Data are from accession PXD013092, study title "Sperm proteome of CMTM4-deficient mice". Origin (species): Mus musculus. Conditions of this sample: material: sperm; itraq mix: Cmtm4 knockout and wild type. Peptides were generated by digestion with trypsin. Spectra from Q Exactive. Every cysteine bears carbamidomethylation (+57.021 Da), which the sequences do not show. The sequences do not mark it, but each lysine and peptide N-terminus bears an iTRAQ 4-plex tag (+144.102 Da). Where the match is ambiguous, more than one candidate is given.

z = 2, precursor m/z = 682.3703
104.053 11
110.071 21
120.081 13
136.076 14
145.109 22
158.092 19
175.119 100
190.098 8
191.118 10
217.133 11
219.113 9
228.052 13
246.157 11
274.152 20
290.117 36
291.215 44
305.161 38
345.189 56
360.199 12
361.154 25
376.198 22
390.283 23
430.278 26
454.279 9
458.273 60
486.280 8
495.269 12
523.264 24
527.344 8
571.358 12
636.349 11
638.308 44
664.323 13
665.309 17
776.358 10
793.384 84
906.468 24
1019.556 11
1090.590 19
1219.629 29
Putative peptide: EAIIPGSVYDR - high, 99%
Mods: only the fixed ones
Monoisotopic mass: 1362.7265 Da
Error: -0.3 ppm
Backbone bonds with an ion: 5 of 10
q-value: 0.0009
Source protein: Regulator of nonsense transcripts 1 (Upf1, Q9EPU0)
Precursor neutral mass: 1362.726 Da
Assigned peaks: 136.076 [imm(Y)], 145.109 [whole tag], 158.092 [y1-NH3], 175.119 [y1], 246.157 [a1], 274.152 [b1], 345.189 [b2], 430.278 [a3], 458.273 [b3], 571.358 [b4], 776.358 [y7-NH3], 793.384 [y7], 906.468 [y8], 1019.556 [y9], 1090.590 [y10]